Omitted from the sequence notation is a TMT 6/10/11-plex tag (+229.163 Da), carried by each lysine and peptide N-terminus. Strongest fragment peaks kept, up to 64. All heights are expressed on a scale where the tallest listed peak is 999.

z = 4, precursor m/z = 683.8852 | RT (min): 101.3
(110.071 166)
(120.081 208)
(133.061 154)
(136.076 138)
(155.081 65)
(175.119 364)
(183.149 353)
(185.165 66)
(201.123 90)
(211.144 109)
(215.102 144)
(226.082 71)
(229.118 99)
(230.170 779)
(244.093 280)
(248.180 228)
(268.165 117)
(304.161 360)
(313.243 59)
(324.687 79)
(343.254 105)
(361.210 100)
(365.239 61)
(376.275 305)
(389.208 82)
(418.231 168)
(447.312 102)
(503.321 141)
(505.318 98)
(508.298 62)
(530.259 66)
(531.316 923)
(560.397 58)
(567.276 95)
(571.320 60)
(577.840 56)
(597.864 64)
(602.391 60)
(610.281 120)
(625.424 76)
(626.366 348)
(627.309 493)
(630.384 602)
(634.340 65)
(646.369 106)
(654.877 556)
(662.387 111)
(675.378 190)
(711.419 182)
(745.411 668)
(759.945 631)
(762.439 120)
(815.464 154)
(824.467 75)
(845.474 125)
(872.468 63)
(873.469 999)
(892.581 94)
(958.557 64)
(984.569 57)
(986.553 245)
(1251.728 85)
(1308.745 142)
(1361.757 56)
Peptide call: MGLVDQLVEPLGPGLKPPEER
Confidence in the match: high
Mods: only the fixed ones
Formula: C117[13C]8H208N28[15N]2O35S
Bonds covered: 18 of 20
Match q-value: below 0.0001
Source protein: Trifunctional enzyme subunit alpha, mitochondrial (HADHA, A0A9L0R7T0)
Location: 200-220
Residues the ladder does not order: G14-L15, P18-E19
Matched peaks:
* 175.119 = y_1
* 304.161 = y_2
* 530.259 = y_4
* 627.309 = y_5
* 984.569 = y_6
* 577.840 = y_8²⁺
* 1251.728 = y_9
* 626.366 = y_9²⁺
* 1308.745 = y_10
* 654.877 = y_10²⁺
* 711.419 = y_11²⁺
* 759.945 = y_12²⁺
* 824.467 = y_13²⁺
* 361.210 = b_1
* 418.231 = b_2
* 531.316 = b_3
* 630.384 = b_4
* 745.411 = b_5
* 873.469 = b_6
* 986.553 = b_7
* 610.281 = y_5-NH3
* 646.369 = y_10-NH3²⁺
* 815.464 = y_13-H2O²⁺
* 503.321 = a_3
* 602.391 = a_4
* 845.474 = a_6
* 958.557 = a_7
* 155.081 = internal-GP
* 183.149 = internal-PL-CO
* 201.123 = internal-VE-CO
* 211.144 = internal-PL
* 215.102 = internal-VD
* 229.118 = internal-VE
* 244.093 = internal-DQ
* 268.165 = internal-PLG
* 625.424 = internal-PGLK
* 230.170 = intact tag

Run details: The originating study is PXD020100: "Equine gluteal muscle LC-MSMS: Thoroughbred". Sample: Equus caballus. Proteolysis: trypsin. Acquisition was done on Q Exactive HF.